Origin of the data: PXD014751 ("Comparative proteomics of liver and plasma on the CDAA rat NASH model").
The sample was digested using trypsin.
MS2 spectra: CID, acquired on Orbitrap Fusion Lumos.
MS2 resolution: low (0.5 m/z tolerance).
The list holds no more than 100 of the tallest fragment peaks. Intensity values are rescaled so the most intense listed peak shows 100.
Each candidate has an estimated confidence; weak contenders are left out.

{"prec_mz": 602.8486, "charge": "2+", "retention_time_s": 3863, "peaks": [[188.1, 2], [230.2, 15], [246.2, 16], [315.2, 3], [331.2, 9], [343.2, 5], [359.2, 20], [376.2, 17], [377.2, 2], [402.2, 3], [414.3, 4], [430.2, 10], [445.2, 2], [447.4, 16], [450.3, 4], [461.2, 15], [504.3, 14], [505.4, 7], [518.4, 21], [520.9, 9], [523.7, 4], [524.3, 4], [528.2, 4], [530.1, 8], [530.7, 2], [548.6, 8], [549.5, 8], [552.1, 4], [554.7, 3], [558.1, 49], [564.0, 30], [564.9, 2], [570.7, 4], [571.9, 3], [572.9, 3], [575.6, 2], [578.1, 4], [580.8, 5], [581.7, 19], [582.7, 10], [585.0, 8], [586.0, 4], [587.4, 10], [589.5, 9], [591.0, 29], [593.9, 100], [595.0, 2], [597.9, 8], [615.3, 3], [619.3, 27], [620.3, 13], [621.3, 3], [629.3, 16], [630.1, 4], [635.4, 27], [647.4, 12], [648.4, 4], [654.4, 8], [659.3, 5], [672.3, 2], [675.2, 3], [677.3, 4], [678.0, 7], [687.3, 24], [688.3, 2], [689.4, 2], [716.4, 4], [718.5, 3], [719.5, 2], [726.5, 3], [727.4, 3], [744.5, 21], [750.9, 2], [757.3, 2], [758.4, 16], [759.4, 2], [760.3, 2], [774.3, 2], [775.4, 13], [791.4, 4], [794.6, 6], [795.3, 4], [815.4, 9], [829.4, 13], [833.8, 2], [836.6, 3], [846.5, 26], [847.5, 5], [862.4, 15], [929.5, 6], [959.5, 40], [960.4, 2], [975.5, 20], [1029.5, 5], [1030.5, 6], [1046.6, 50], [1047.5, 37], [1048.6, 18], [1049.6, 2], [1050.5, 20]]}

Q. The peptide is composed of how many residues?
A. Residues: 7.

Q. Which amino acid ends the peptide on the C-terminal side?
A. K (lysine).

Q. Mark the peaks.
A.
376.2: y1 +K[TMT6plex]
447.4: y2 +A
518.4: y3 +A
647.4: y4 +E
775.4: y5 +Q
846.5: y6 +A
359.2: b1 +[TMT6plex]-E
430.2: b2 +A
687.3: b4 +QE
758.4: b5 +A
829.4: b6 +A
629.3: y4-H2O
757.3: y5-H2O
331.2: a1
402.2: a2
659.3: a4
593.9: precursor-H2O(2+)
377.2: y1+i
648.4: y4+i
688.3: b4+i
759.4: b5+i
847.5: y6+i

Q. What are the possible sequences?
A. [TMT6plex]-EAQEAAK[TMT6plex], probability 99%

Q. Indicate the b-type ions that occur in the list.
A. b1, b2, b4, b5 and b6.

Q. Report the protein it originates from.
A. Succinate--CoA ligase [GDP-forming] subunit beta, mitochondrial (Suclg2, A0A8I6AHY6), residues 77 to 83.